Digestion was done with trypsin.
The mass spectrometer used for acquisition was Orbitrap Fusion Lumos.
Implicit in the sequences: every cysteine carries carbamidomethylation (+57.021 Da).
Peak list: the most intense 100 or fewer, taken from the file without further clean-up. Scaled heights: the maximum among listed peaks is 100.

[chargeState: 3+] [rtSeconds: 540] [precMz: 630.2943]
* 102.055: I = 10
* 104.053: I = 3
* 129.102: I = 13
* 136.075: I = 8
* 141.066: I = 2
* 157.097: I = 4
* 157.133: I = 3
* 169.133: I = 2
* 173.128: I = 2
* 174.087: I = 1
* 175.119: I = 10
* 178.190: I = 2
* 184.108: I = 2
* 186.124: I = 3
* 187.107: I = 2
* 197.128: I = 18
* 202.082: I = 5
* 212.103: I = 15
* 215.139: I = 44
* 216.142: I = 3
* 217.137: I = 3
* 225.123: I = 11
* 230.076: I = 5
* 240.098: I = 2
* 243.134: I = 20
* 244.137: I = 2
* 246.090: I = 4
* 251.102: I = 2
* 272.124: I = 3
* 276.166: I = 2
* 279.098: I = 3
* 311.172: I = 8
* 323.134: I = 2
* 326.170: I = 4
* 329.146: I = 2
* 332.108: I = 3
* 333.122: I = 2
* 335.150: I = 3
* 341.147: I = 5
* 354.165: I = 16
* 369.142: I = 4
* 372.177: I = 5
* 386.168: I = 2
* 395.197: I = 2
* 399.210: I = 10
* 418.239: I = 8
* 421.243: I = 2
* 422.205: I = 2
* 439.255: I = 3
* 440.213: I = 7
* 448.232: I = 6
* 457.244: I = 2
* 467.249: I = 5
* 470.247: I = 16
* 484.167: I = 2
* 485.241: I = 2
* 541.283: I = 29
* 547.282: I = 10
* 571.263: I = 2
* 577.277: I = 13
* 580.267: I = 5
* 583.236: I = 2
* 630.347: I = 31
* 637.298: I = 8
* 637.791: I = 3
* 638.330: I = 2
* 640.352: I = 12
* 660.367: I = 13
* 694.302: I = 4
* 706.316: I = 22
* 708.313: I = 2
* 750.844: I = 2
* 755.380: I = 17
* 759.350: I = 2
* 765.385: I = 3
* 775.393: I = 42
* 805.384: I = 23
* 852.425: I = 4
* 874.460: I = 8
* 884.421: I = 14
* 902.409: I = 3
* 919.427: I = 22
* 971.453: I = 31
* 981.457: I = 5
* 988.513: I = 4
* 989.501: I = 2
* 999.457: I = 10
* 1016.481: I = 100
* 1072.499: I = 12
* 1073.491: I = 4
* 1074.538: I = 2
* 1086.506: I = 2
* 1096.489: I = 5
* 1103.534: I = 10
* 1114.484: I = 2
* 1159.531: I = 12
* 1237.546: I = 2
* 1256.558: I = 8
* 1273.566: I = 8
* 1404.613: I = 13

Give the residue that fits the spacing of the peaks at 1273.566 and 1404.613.
That is a gap of 131.047, so it matches methionine (M) (residue mass 131.040).

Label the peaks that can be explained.
  175.119 y1
  399.210 y3
  470.247 y4
  541.283 y5
  640.352 y6
  755.380 y7
  884.421 y8
  971.453 y9
  1072.499 y10
  1159.531 y11
  580.267 y11^2
  1273.566 y12
  637.298 y12^2
  1404.613 y13
  759.350 y14^2
  243.134 b2
  372.177 b3
  571.263 y11-18^2
  1256.558 y12-17
  694.302 y13-17^2
  750.844 y14-17^2
  225.123 b2-18
  354.165 b3-18
  467.249 b4-18
  102.055 a1
  215.139 a2
  174.087 int. NS-28
  202.082 int. NS
  246.090 int. MN
  332.108 int. SED
  333.122 int. MNS
  104.053 imm(M)
  216.142 a2 13C
  244.137 b2 13C

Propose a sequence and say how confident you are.
ELELMNSTSEDVAASHR
ID confidence: very high, 99%

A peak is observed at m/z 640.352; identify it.
The ion at m/z 640.352 is y6, corresponding to the last 6 residues (VAASHR), charge 1+.